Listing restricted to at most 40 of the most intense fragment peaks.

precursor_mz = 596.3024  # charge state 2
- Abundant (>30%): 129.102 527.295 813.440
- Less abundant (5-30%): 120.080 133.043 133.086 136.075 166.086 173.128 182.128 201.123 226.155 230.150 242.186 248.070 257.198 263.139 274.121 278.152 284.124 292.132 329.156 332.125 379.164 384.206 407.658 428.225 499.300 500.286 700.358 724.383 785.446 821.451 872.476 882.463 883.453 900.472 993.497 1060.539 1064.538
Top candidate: MGQRVGAISC(+57.02)L (probable)
Chemical formula: C48H86N16O15S2
Calculated mass: 1190.5900 Da
Bond coverage: 3 of 10
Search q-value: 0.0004
Protein match: Regulatory-associated protein of mTOR (RPTOR, Q8N122)
Species: Homo sapiens
Measured neutral mass: 1190.590 Da
Order not shown by the fragments: M1-A7, C10-L11
Peaks accounted for: 292.132 -> y2; 379.164 -> y3; 700.358 -> b7; 813.440 -> b8; 900.472 -> b9; 274.121 -> y2-H2O; 882.463 -> b9-H2O; 883.453 -> b9-NH3; 785.446 -> a8; 872.476 -> a9; 133.043 -> C(cam) immonium

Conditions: Origin (species): Homo sapiens. Digested with chymotrypsin. The peptide ions were fragmented by HCD; the mass spectrometer was Orbitrap Eclipse.